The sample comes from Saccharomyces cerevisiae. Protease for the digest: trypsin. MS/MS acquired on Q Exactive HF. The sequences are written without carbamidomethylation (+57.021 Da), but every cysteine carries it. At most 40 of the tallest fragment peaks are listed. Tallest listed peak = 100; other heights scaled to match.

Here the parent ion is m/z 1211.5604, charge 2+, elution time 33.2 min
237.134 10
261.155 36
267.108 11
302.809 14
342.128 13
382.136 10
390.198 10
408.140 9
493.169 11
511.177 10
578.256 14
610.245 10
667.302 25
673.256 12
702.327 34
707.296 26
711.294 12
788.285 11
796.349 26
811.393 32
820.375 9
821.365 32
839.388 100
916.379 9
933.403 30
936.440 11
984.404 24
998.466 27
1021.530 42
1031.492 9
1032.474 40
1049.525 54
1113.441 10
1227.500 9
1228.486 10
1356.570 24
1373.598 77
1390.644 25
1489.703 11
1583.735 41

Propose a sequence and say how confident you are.
KTVEEDHPIPEDVHENYENK, very high, 99%

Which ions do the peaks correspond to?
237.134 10 int(VH)
261.155 36 y_2
267.108 11 int(HE)
302.809 14 none
342.128 13 int(PED)
382.136 10 int(EDH)
390.198 10 y_3
408.140 9 none
493.169 11 none
511.177 10 int(EEDH)
578.256 14 int(PEDVH)
610.245 10 none
667.302 25 y_5
673.256 12 none
702.327 34 b_6
707.296 26 int(PEDVHE)
711.294 12 none
788.285 11 none
796.349 26 y_6
811.393 32 a_7
820.375 9 none
821.365 32 none
839.388 100 b_7
916.379 9 y_7-NH3
933.403 30 y_7
936.440 11 b_8
984.404 24 none
998.466 27 none
1021.530 42 a_9
1031.492 9 none
1032.474 40 y_8
1049.525 54 b_9
1113.441 10 none
1227.500 9 none
1228.486 10 none
1356.570 24 y_11-NH3
1373.598 77 y_11
1390.644 25 b_12
1489.703 11 b_13
1583.735 41 y_13